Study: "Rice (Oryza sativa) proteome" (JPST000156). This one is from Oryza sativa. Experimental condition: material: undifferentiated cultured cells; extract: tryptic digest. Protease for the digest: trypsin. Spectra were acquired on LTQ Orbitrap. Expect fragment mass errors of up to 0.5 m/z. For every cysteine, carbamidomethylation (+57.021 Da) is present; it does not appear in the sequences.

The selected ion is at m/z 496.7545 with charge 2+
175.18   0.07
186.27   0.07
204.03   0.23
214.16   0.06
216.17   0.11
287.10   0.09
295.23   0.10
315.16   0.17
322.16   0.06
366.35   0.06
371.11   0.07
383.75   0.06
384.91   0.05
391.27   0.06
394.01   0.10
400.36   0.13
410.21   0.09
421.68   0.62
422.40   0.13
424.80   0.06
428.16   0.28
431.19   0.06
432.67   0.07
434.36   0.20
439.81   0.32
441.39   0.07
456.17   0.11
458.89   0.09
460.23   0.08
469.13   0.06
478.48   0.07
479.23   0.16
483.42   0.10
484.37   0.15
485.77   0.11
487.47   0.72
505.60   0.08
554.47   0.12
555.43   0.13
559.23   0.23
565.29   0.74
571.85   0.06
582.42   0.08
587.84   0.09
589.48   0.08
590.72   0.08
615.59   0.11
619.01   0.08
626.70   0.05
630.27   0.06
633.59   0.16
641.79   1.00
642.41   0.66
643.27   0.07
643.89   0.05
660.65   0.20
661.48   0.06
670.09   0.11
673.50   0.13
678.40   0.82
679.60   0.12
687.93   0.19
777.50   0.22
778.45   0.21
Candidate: SGAVLMVCR (confidence 99%)
Modified residues: only the fixed ones | Molecular formula: C40H73N13O12S2 | Monoisotopic mass: 991.4943 Da | Precursor error: +0.1 ppm | Share of listed intensity explained: 34% | Bonds covered: 6 of 8 | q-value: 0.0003 | Protein: Eukaryotic translation initiation factor 3 subunit G (Os02g0788400, A3AC46) | Taxon: Oryza sativa | Measured neutral mass: 991.494 Da | Residues the ladder does not order: S1-G2, V7-C8
Fragment annotation:
mz,ion
175.18,y1
434.36,y3
565.29,y4
678.40,y5
777.50,y6
424.80,y7^2
216.17,b3
315.16,b4
428.16,b5
559.23,b6
410.21,b5-H2O
487.47,parent-H2O^2